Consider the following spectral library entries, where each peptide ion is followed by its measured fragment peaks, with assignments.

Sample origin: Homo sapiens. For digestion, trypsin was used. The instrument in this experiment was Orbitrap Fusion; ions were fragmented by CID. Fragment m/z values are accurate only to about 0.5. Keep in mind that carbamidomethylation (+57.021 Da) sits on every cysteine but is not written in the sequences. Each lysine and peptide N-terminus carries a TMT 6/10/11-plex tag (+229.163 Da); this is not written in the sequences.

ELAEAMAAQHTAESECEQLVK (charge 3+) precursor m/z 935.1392
- 376.37 (44.09) y1+
- 473.57 (13.61)
- 475.35 (21.81) y2+
- 588.45 (18.48) y3+
- 641.33 (25.66) b10++
- 669.88 (26.76)
- 672.39 (19.30) b4+
- 683.10 (31.67)
- 692.15 (55.71) b11++
- 716.44 (22.88) y4+
- 718.57 (33.76)
- 727.95 (17.11)
- 743.42 (27.49) b5+
- 777.70 (73.29)
- 783.70 (88.43)
- 791.91 (52.83) b13++
- 792.68 (32.71)
- 821.65 (29.00)
- 826.68 (46.12)
- 830.18 (13.99)
- 830.86 (23.29) y12++
- 835.40 (18.48) b14++
- 845.34 (16.31) y5+
- 871.40 (34.86)
- 874.30 (26.86) b6+
- 886.15 (25.07)
- 891.32 (26.95)
- 899.82 (36.57) b15++
- 902.28 (13.82)
- 903.22 (14.10)
- 907.95 (13.29)
- 908.79 (17.24)
- 913.99 (25.51)
- 917.35 (23.69)
- 923.44 (36.43)
- 945.35 (17.41) b7+
- 980.42 (12.95) b16++
- 1005.35 (24.00) y6+
- 1006.59 (17.38)
- 1016.26 (21.84)
- 1017.28 (15.94)
- 1035.94 (14.50)
- 1044.56 (45.70) b17++
- 1087.07 (100.00)
- 1092.88 (98.58)
- 1093.89 (43.09)
- 1099.68 (12.32) b18-H2O++
- 1108.83 (60.89) b18++
- 1144.30 (32.42) b9+
- 1145.29 (23.14) b9+ 13C
- 1156.32 (15.50)
- 1165.24 (85.55) b19++
- 1205.61 (18.52) b20-H2O++
- 1214.89 (96.68) b20++
- 1221.37 (35.84) y8+
- 1222.46 (28.27) y8+ 13C
- 1223.51 (13.76)
- 1323.87 (13.78)
- 1350.51 (18.68) y9+
- 1351.53 (20.06)
- 1421.65 (28.37) y10+
- 1422.75 (25.24) y10+ 13C
- 1522.78 (16.92) y11+
- 1523.77 (21.34)
P(correct): 0.99

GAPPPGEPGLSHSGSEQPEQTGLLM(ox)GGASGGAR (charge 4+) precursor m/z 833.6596
- 355.55 (3.32)
- 360.43 (5.75) y4+
- 447.53 (13.45) y5+
- 518.53 (3.70) y6+
- 550.34 (2.24)
- 575.72 (8.06) y7+
- 582.60 (2.29) y13++
- 632.54 (26.15) y8+
- 633.74 (5.99)
- 646.71 (2.23) y14++
- 664.15 (2.04) b12++
- 718.09 (2.28)
- 724.10 (2.94)
- 736.03 (2.04) b14++
- 739.61 (2.86)
- 745.75 (3.21)
- 751.57 (13.82)
- 757.79 (22.74)
- 759.76 (14.84) y16++
- 764.84 (4.52)
- 770.97 (28.59)
- 776.71 (10.52)
- 779.82 (34.50) b15++ or y9+
- 793.19 (3.21)
- 799.08 (2.46)
- 808.48 (8.42)
- 812.32 (4.47)
- 814.46 (16.86)
- 818.08 (7.39)
- 835.85 (7.07)
- 844.34 (14.70) b16++
- 846.17 (3.78)
- 852.23 (13.29)
- 886.43 (3.00)
- 892.40 (16.05) y10+
- 893.49 (3.91) y10+ 13C
- 895.09 (11.09)
- 899.11 (4.69)
- 901.19 (19.04)
- 907.26 (2.87)
- 908.37 (100.00) b17++
- 914.11 (2.94)
- 920.18 (7.34)
- 933.72 (8.58)
- 939.23 (11.40)
- 956.81 (5.02) b18++
- 962.71 (18.80)
- 979.87 (3.32)
- 985.81 (7.18)
- 991.76 (15.34)
- 1004.99 (6.03)
- 1021.21 (16.22) b19++
- 1029.88 (5.44)
- 1053.41 (6.12)
- 1062.31 (6.47)
- 1063.55 (3.89)
- 1084.73 (6.40) b10-H2O+
- 1085.52 (7.57)
- 1126.65 (4.41)
- 1135.91 (12.39) b21++
- 1163.60 (9.17)
- 1164.62 (9.86)
- 1220.99 (22.44) b23++
- 1277.45 (10.50) b24++
P(correct): 0.99

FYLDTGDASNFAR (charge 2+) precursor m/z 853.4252
- 376.30 (7.07) y3-NH3+
- 377.26 (10.39) b1+
- 524.67 (29.98)
- 540.33 (14.07) b2+
- 575.09 (12.02)
- 653.42 (9.98) b3+
- 665.37 (100.00) y6+
- 666.44 (8.05) y6+ 13C
- 696.67 (20.56)
- 705.45 (7.00)
- 706.39 (7.84)
- 723.60 (29.61)
- 734.07 (10.37)
- 747.38 (10.30)
- 756.11 (61.33)
- 760.77 (7.26)
- 768.35 (64.21) b4+
- 779.92 (7.78)
- 789.33 (16.30)
- 794.74 (13.68)
- 803.45 (8.00)
- 805.46 (9.22)
- 806.24 (10.88)
- 808.32 (13.02)
- 809.38 (12.98)
- 810.51 (8.88)
- 815.21 (6.70)
- 817.10 (10.33)
- 818.40 (40.01)
- 820.16 (8.42)
- 821.50 (32.71)
- 823.35 (8.10)
- 825.35 (16.89)
- 826.25 (8.16)
- 826.95 (9.77)
- 827.83 (6.50)
- 828.87 (7.62)
- 832.07 (58.84)
- 835.43 (24.21)
- 836.97 (20.47)
- 837.80 (7.17)
- 838.85 (31.13)
- 841.23 (17.22)
- 844.45 (22.03) p-H2O++
- 869.45 (6.62) b5+
- 926.40 (9.83) b6+
- 938.43 (53.27) y9+
- 944.21 (8.09)
- 1041.56 (95.07) b7+
- 1047.27 (43.29)
- 1048.49 (35.06)
- 1053.22 (12.38) y10+
- 1112.25 (28.61)
- 1113.47 (20.47)
- 1148.31 (13.83)
- 1149.29 (11.57)
- 1166.34 (9.84) y11+
- 1192.82 (7.37)
- 1329.48 (12.05) y12+
- 1361.69 (13.15)
- 1510.78 (7.04)
- 1511.83 (7.87)
- 1547.82 (18.05)
- 1548.89 (6.76)
P(correct): 0.99